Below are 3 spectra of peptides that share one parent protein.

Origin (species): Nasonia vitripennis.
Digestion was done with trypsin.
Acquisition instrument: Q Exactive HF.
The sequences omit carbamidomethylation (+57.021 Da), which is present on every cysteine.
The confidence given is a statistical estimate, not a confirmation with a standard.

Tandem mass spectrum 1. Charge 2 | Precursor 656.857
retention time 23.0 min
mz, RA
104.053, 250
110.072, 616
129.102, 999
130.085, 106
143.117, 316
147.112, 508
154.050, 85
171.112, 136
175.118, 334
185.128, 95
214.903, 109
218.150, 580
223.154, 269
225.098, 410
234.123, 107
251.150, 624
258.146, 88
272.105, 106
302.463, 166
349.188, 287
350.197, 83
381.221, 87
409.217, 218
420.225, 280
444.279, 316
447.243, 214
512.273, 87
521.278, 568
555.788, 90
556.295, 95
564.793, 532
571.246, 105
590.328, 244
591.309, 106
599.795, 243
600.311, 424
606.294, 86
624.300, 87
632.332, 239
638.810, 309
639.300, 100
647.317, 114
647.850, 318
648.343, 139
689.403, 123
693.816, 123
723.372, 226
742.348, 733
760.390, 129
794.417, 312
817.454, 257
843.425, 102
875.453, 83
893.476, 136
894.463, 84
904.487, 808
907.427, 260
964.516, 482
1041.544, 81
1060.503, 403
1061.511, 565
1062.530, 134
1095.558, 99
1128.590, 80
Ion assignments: imm M (104.053), imm H (110.072), y1-H2O (129.102), y1-NH3 (130.085), y1 (147.112), b2 (185.128), y2 (218.150), internal SH (225.098), y3 (349.188), a4 (381.221), b4 (409.217), y4 (420.225), b9(2+) (447.243), y10-H2O(2+) (512.273), y10(2+) (521.278), y11-H2O(2+) (555.788), y11(2+) (564.793), y6 (590.328), y12-H2O(2+) (591.309), y12(2+) (600.311), b6-H2O (606.294), b6 (624.300), p-H2O(2+) (647.850), p-NH3(2+) (648.343), y7 (689.403), b7 (723.372), b8 (794.417), y8 (817.454), b9 (893.476), y9 (904.487), b10 (964.516), y10 (1041.544), b11 (1095.558), y11 (1128.590)
Best match: IASHSQVAVAMAK
Confidence: confident
Lower-ranked matches: none
Another precursor seems to contribute: GLSM[+15.9949]M[+15.9949]QENTIR/2 at m/z 656.31, with b2 (171.112), y1 (175.118), b3 (258.146), y5 (632.332), y6 (760.390), y7 (907.427)

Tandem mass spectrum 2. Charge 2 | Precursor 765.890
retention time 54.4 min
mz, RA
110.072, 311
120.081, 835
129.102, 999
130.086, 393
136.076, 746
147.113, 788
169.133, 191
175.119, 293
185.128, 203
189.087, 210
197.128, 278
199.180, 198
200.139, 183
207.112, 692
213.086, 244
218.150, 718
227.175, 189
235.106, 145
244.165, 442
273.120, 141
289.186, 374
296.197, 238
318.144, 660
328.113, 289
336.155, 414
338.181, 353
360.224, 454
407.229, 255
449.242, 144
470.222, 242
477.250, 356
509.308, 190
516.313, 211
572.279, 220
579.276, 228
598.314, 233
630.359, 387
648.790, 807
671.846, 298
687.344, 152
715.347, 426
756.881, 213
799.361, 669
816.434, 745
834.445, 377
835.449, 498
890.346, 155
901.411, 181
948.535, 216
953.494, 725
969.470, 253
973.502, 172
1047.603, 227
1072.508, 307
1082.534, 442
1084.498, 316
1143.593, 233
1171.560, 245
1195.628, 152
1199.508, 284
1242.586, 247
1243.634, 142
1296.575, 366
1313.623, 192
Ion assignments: imm H (110.072), imm F (120.081), y1-H2O (129.102), y1-NH3 (130.086), y1 (147.113), b2 (189.087), y2-H2O (200.139), y2 (218.150), y3 (289.186), b3-H2O (318.144), b3 (336.155), y4 (360.224), b4 (449.242), y9(2+) (477.250), y6 (516.313), y11(2+) (598.314), y7 (630.359), y12(2+) (671.846), a6 (687.344), b6 (715.347), p-H2O(2+) (756.881), y8 (816.434), b7 (901.411), y9 (953.494), y10 (1082.534), b10 (1171.560), y11 (1195.628), b11 (1242.586), b12 (1313.623)
Best match: TSFLEHWNGVAAAK
Confidence: confident
Lower-ranked matches: none
Another precursor seems to contribute: AYPDDGLGYGDYPK/2 at m/z 765.84, with b2 (235.106), y2 (244.165), y3 (407.229), y5 (579.276), y7 (799.361), y9 (969.470), y10 (1084.498), y12 (1296.575)

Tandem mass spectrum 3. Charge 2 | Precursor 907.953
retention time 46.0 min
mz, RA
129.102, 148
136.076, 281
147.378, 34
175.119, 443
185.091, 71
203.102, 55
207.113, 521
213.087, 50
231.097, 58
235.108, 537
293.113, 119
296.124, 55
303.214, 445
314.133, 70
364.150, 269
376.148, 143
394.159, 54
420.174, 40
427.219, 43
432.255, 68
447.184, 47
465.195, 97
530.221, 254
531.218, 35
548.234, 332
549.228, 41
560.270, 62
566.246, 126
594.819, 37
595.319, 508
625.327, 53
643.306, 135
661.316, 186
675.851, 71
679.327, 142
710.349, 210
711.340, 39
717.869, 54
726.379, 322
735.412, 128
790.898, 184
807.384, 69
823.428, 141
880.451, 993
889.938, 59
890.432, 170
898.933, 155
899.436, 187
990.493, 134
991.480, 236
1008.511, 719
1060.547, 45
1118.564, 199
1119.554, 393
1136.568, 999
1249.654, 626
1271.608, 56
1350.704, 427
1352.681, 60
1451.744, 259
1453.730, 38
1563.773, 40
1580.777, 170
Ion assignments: imm Y (136.076), y1 (175.119), internal TT-H2O (185.091), internal TT (203.102), a2 (207.113), internal ET-H2O (213.087), internal ET (231.097), b2 (235.108), internal YE (293.113), y2 (303.214), b3 (364.150), internal YET-H2O (376.148), internal YET (394.159), y3 (432.255), b4-H2O (447.184), b4 (465.195), b5-H2O (548.234), y9-NH3(2+) (560.270), b5 (566.246), y4 (595.319), y10(2+) (625.327), b6-H2O (661.316), y11(2+) (675.851), b6 (679.327), y5 (710.349), y12-NH3(2+) (717.869), y12(2+) (726.379), y13(2+) (790.898), b7 (807.384), y6 (823.428), y7 (880.451), p-H2O(2+) (898.933), p-NH3(2+) (899.436), y8-H2O (990.493), y8-NH3 (991.480), y8 (1008.511), y9-H2O (1118.564), y9-NH3 (1119.554), y9 (1136.568), y10 (1249.654), y11 (1350.704), y12 (1451.744), y13-NH3 (1563.773), y13 (1580.777)
Best match: AYETTLQQGLDYEKR
Confidence: confident
Lower-ranked matches: none

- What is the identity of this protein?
  Probable enoyl-CoA hydratase, mitochondrial (A0A7M7PYG9).

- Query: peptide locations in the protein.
  TSFLEHWNGVAAAK (117-130), IASHSQVAVAMAK (232-244), AYETTLQQGLDYEKR (250-264).

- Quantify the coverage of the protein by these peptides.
  Sequence coverage is 14% (42 of 293 residues).